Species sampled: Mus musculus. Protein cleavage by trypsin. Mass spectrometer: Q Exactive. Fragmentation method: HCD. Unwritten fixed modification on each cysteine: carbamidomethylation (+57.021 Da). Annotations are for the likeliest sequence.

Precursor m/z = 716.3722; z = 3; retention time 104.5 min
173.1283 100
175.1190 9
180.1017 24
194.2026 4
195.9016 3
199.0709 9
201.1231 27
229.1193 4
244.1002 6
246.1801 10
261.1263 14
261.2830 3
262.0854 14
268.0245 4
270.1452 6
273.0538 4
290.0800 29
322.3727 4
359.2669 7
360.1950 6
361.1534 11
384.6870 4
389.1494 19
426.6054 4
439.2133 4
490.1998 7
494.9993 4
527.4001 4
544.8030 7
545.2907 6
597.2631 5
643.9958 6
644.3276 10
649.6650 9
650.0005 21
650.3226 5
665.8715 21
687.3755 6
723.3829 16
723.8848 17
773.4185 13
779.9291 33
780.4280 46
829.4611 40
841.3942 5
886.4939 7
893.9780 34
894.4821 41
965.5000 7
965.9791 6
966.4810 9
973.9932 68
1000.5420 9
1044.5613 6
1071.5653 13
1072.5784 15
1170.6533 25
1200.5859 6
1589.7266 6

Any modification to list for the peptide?
No, none.

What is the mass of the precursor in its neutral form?
2146.095 Da; that is (m/z − 1.00728) times 3.

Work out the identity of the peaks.
a2 173.13, b2 201.12, int. EV 229.12, y2 246.18, int. CE-28 262.09, int. CE 290.08, y3 359.27, b3 361.15, int. CEV 389.15, b4 490.20, y10^2 544.80, y17^3 649.67, y17^3+i 650.00, y12^2 665.87, y13^2 723.38, y13^2+i 723.88, y14^2 779.93, y14^2+i 780.43, y15^2 829.46, y16^2 893.98, y16^2+i 894.48, y17-17^2 965.50, y17^2 973.99, y10-17 1071.57

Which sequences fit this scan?
1) SICEVLDLERSGVNSELVK (prob. 99%)